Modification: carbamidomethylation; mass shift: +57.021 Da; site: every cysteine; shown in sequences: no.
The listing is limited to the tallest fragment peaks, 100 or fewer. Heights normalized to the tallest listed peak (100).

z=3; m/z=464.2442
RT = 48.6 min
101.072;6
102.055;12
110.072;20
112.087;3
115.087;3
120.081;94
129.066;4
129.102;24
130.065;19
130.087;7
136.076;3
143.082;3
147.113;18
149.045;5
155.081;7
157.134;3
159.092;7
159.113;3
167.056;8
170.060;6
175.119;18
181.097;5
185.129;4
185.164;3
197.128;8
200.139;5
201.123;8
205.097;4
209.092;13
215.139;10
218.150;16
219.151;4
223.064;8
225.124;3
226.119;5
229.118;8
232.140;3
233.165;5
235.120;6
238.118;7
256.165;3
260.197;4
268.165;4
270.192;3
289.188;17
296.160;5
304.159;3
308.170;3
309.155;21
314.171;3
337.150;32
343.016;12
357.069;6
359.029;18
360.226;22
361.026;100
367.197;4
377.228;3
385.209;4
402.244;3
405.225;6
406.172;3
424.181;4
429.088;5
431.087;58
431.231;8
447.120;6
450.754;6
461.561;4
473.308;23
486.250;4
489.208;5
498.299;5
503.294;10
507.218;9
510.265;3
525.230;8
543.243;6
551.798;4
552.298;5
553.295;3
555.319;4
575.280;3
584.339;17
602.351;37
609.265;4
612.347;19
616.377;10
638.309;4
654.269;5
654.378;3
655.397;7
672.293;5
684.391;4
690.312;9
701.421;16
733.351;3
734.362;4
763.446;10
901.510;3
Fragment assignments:
147.113: y1
218.150: y2
289.188: y3
360.226: y4
473.308: y5
602.351: y6
701.421: y7
543.243: b6
690.312: b7
129.102: y1-H2O
130.087: y1-NH3
200.139: y2-H2O
201.123: y2-NH3
584.339: y6-H2O
684.391: y7-NH3
209.092: b2-H2O
337.150: b4-H2O
424.181: b5-H2O
525.230: b6-H2O
102.055: a1
226.119: int. PGA
256.165: int. LAA
296.160: int. ELA-H2O
314.171: int. ELA
385.209: int. ELAA
120.081: Imm-F
Peptide candidates:
1) EPGASTFVELAAAK | secure
Elemental formula: C62H99N15O21
Precursor error: -2.3 ppm
Cleavages seen: 8 of 13
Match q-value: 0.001
Residues the ladder does not order: E1-T6

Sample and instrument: The sample derives from Frankia alni ACN14a. Recorded for this sample: strain: ACN14a. Enzymatic digestion was performed using trypsin. Instrument | Q Exactive.